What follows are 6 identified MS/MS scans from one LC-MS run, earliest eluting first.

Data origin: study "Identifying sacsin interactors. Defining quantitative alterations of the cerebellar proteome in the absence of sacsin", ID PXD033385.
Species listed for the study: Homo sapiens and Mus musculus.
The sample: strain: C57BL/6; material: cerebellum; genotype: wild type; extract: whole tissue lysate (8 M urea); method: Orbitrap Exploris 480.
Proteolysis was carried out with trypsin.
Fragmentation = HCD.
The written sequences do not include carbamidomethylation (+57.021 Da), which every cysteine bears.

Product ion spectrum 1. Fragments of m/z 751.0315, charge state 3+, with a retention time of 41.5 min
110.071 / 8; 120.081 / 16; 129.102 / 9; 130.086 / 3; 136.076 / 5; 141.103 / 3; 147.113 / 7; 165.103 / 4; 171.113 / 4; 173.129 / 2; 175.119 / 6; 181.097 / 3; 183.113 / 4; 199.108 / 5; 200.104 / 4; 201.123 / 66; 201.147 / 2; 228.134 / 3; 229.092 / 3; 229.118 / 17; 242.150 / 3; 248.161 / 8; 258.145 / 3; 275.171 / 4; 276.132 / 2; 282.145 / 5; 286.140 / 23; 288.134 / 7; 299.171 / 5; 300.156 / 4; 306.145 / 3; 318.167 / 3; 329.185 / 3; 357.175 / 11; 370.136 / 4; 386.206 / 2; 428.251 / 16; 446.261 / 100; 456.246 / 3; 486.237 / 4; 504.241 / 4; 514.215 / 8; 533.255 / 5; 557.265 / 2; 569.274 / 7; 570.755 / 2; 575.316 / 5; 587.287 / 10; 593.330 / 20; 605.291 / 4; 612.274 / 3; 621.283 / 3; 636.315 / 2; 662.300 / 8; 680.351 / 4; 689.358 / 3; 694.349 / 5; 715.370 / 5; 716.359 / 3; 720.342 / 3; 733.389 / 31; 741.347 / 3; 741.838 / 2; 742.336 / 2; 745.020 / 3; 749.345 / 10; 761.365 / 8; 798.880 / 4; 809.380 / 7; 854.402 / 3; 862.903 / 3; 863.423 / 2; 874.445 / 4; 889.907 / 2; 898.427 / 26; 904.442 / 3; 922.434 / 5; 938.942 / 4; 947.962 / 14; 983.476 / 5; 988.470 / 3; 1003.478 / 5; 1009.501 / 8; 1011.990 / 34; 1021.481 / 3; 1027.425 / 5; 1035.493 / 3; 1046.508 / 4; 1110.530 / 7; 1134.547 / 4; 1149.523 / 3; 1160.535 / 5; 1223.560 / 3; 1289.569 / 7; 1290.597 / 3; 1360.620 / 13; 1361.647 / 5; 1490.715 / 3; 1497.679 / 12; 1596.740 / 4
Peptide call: DLGAVAQVHAENGDIVEEEQK 99%
Fragment matches: 110.071 imm H | 129.102 y1-18 | 130.086 y1-17 | 147.113 y1 | 171.113 int. LG | 200.104 int. AQ | 201.123 a2 | 228.134 int. QV | 229.118 b2 | 242.150 int. LGA | 258.145 a3 | 275.171 y2 | 286.140 b3 | 299.171 int. VAQ | 357.175 b4 | 386.206 y3-18 | 428.251 a5 | 456.246 b5 | 486.237 y8-18^2 | 533.255 y4 | 662.300 y5 | 745.020 precursor-18^3 | 749.345 y13^2 | 761.365 y6 | 798.880 y14^2 | 854.402 y15-17^2 | 862.903 y15^2 | 874.445 y7 | 889.907 y16-17^2 | 898.427 y16^2 | 938.942 y17-18^2 | 947.962 y17^2 | 983.476 y18^2 | 1003.478 y19-17^2 | 1011.990 y19^2 | 1046.508 y9 | 1160.535 y10 | 1289.569 y11 | 1360.620 y12 | 1490.715 b15 | 1497.679 y13 | 1596.740 y14

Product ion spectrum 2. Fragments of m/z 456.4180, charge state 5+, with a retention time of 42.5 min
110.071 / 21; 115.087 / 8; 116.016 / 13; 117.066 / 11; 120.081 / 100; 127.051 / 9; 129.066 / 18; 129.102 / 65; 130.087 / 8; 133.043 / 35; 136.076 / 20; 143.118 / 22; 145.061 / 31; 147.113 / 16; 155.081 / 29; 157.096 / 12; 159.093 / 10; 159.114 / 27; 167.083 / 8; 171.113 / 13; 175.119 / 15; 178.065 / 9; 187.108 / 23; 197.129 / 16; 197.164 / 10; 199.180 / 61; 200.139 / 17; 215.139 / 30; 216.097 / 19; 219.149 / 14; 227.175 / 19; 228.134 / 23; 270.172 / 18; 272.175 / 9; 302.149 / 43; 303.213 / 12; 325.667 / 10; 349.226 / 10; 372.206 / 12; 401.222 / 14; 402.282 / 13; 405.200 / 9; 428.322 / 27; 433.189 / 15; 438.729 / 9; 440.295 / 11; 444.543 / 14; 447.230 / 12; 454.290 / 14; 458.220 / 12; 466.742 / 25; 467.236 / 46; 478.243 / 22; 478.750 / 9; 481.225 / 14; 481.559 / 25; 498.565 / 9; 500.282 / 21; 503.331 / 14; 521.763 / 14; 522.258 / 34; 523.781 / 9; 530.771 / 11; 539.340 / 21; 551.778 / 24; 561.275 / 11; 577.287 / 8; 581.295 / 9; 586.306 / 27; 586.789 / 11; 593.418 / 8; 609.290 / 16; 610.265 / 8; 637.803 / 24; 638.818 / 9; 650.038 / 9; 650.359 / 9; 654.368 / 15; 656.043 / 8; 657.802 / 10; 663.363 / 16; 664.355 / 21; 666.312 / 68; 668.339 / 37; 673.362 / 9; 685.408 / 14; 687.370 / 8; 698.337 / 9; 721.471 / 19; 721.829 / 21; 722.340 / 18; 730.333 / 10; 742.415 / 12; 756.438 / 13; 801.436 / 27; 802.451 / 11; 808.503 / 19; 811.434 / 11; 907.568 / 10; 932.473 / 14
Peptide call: IIPGFMCQGGDFTRHNGTGGR 99%
Fragment matches: 110.071 imm H | 120.081 imm F | 133.043 imm C(cam) | 175.119 y1 | 199.180 a2 | 216.097 int. GTG | 227.175 b2 | 302.149 int. PGF | 433.189 int. PGFM | 444.543 y13^3 | 447.230 y5 | 478.243 y9^2 | 551.778 y10^2 | 561.275 y6 | 609.290 y11^2 | 637.803 y12^2 | 657.802 y13-17^2 | 666.312 y13^2 | 698.337 y7 | 721.829 y14-17^2 | 730.333 y14^2

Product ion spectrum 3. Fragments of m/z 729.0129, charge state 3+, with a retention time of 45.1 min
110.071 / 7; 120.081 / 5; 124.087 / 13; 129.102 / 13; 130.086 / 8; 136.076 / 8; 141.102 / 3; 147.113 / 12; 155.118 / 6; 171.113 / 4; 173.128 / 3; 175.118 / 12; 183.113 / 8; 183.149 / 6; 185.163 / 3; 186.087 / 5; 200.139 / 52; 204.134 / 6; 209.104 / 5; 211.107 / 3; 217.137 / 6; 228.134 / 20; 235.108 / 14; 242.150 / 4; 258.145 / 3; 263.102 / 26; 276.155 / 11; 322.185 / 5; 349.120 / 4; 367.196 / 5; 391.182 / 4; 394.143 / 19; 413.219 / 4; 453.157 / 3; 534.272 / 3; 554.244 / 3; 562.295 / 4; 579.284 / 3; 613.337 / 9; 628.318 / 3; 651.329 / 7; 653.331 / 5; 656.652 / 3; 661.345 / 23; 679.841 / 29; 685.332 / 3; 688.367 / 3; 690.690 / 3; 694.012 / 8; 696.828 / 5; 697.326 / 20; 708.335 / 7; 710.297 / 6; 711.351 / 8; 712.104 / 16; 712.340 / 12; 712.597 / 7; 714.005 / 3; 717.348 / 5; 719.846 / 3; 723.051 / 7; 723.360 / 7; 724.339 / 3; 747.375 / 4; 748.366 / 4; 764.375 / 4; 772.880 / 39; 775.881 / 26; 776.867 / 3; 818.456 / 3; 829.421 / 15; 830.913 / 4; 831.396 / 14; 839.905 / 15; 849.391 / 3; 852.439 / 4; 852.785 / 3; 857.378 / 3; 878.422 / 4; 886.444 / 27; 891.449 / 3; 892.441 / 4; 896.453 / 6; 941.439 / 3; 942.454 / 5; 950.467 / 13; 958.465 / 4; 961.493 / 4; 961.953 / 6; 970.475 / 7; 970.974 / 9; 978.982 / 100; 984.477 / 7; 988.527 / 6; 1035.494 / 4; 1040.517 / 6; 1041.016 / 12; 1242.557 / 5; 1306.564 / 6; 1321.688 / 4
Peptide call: DFMIQGGDPTGTGRGGASIYGK 99%
Fragment matches: 120.081 imm F | 129.102 y1-18 | 130.086 y1-17 | 136.076 imm Y | 147.113 y1 | 186.087 int. GGA | 204.134 y2 | 235.108 a2 | 263.102 b2 | 367.196 y3 | 394.143 b3 | 562.295 y12^2 | 661.345 y14^2 | 747.375 y16^2 | 775.881 y17^2 | 830.913 y18-18^2 | 831.396 y18-17^2 | 839.905 y18^2 | 896.453 y19^2 | 1321.688 y14

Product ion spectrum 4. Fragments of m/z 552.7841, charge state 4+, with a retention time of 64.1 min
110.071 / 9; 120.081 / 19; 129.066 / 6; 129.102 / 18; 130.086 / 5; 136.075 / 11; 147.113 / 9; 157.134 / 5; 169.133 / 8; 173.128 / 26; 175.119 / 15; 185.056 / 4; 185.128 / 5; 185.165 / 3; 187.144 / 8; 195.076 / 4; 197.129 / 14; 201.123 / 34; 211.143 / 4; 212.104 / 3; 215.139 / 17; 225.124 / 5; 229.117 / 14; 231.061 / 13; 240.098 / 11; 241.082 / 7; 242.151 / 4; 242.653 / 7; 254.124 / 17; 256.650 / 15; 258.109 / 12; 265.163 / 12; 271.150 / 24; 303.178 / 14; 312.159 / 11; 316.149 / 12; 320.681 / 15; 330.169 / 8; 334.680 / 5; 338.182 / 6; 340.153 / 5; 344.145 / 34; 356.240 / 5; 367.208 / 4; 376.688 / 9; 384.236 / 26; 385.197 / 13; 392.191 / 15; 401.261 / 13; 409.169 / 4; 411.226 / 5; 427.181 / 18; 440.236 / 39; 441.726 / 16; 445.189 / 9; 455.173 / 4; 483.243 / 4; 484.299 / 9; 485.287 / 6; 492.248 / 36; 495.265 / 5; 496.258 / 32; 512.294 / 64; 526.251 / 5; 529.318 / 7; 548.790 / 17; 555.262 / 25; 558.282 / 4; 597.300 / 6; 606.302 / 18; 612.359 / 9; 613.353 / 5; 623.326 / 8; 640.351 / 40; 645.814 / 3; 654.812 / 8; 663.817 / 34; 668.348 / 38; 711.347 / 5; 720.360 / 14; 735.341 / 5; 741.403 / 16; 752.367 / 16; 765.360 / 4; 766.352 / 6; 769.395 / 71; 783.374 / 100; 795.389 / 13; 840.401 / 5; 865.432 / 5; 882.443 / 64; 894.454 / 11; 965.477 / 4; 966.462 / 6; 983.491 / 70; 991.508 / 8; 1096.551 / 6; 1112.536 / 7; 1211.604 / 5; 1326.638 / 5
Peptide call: NRLQQELDDLTVDLDHQR 90%
Fragment matches: 110.071 imm H | 173.128 int. TV-28 | 175.119 y1 | 187.144 int. LT-28 | 197.129 int. LT-18 | 201.123 int. TV | 215.139 int. LT | 229.117 int. LD | 231.061 int. DD | 240.098 int. QE-18 | 242.151 int. LQ | 254.124 b2-17 | 256.650 b4^2 | 258.109 int. QE | 271.150 b2 | 303.178 y2 | 316.149 int. TVD | 320.681 b5^2 | 334.680 y5^2 | 344.145 int. LDD | 356.240 a3 | 367.208 b3-17 | 376.688 b6-17^2 | 384.236 b3 | 385.197 b6^2 | 392.191 y6^2 | 440.236 y3 | 441.726 y7^2 | 445.189 int. DDLT | 483.243 y8-18^2 | 484.299 a4 | 492.248 y8^2 | 495.265 b4-17 | 512.294 b4 | 548.790 y9^2 | 555.262 y4 | 597.300 y10-18^2 | 606.302 y10^2 | 612.359 a5 | 623.326 b5-17 | 640.351 b5 | 654.812 y11-18^2 | 663.817 y11^2 | 668.348 y5 | 711.347 y12-18^2 | 720.360 y12^2 | 741.403 a6 | 752.367 b6-17 | 765.360 y6-18 | 766.352 y6-17 | 769.395 b6 | 783.374 y6 | 840.401 y14-17^2 | 882.443 y7 | 965.477 y8-18 | 966.462 y8-17 | 983.491 y8 | 1112.536 b9 | 1211.604 y10 | 1326.638 y11

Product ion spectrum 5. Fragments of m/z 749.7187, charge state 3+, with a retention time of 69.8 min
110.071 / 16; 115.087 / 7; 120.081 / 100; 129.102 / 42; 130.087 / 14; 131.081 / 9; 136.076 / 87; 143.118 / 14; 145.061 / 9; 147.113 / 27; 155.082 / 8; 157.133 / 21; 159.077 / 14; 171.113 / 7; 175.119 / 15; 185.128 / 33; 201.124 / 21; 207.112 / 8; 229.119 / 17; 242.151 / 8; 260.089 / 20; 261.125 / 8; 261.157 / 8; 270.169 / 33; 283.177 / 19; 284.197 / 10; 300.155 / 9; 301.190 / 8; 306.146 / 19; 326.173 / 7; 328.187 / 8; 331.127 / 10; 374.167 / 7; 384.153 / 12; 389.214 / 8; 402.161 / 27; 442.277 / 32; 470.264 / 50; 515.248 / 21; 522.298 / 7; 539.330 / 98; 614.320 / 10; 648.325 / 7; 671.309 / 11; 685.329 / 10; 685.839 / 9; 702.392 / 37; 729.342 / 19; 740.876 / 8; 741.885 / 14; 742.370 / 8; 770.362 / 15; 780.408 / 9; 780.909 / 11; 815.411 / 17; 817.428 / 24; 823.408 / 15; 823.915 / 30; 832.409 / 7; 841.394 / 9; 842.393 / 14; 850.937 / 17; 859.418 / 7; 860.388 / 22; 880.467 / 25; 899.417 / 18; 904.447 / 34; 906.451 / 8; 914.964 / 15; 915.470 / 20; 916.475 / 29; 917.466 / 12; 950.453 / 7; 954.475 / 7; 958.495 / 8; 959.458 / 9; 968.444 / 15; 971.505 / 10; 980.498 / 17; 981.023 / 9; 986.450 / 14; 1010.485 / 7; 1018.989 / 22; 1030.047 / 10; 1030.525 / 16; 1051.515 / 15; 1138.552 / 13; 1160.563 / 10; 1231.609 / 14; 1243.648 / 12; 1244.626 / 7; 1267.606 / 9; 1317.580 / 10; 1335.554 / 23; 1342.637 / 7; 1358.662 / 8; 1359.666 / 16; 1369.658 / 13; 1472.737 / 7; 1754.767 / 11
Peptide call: SAFLQAFLGNSLGEARDPPEK 90%
Fragment matches: 120.081 imm F | 129.102 y1-18 | 130.087 y1-17 | 131.081 a2 | 147.113 y1 | 159.077 b2 | 300.155 int. LGE | 306.146 b3 | 470.264 y4 | 648.325 y12-17^2 | 685.329 y13^2 | 741.885 y14^2 | 815.411 y15^2 | 823.408 b16-17^2 | 850.937 y16^2 | 906.451 y17-17^2 | 914.964 y17^2 | 915.470 y17^2 M+1 | 971.505 y18^2 | 980.498 y9-18 | 1369.658 y13
Probably co-isolated: SGDAAIVDMVPGKPMCVESFSDYPPLGR [z=4] - 145.061 b2 | 175.119 y1 | 260.089 b3 | 331.127 b4 | 402.161 b5 | 442.277 y4 | 515.248 b6 | 539.330 y5 | 702.392 y6 | 729.342 b8 | 860.388 b9 | 904.447 y8 | 959.458 b10 | 1051.515 y9 | 1138.552 y10

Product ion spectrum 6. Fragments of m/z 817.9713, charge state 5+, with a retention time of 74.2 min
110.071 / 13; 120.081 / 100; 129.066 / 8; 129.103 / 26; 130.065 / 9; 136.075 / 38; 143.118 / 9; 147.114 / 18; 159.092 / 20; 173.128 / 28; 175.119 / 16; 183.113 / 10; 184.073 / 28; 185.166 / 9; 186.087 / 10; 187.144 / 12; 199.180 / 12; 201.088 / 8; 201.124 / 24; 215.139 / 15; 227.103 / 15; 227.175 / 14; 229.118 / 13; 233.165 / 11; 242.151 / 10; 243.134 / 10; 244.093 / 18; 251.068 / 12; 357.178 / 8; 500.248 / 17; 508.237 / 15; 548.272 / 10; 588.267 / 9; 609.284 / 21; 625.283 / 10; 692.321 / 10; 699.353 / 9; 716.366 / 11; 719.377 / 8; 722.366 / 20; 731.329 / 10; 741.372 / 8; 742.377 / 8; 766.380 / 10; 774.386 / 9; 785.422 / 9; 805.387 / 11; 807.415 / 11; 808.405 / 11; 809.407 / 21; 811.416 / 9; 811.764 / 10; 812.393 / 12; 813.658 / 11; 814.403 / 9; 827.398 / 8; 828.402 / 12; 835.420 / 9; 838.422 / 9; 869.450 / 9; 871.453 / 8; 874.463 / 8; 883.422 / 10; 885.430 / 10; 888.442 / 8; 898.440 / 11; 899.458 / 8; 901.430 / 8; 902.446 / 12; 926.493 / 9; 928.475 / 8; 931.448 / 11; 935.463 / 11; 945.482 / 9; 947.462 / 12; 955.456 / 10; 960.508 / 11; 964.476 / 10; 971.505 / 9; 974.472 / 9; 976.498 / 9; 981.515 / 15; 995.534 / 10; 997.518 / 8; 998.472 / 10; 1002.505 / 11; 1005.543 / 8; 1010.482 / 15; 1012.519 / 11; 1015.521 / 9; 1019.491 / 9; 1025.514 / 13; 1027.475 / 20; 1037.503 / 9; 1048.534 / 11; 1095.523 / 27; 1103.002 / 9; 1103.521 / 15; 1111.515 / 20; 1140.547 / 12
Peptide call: SLGQNPTEAELQDM[Oxidation]INEVDADGNGTIDFPEFLTMMAR 90%
Fragment matches: 120.081 imm F | 173.128 a2 | 175.119 y1 | 183.113 b2-18 | 201.124 b2 | 244.093 int. ADG | 357.178 int. LQD | 500.248 b5 | 508.237 y4 | 548.272 y9^2 | 609.284 y5 | 722.366 y6 | 827.398 b8 | 869.450 y7 | 898.440 b9 | 998.472 y8 | 1027.475 b10 | 1095.523 y9 | 1140.547 b11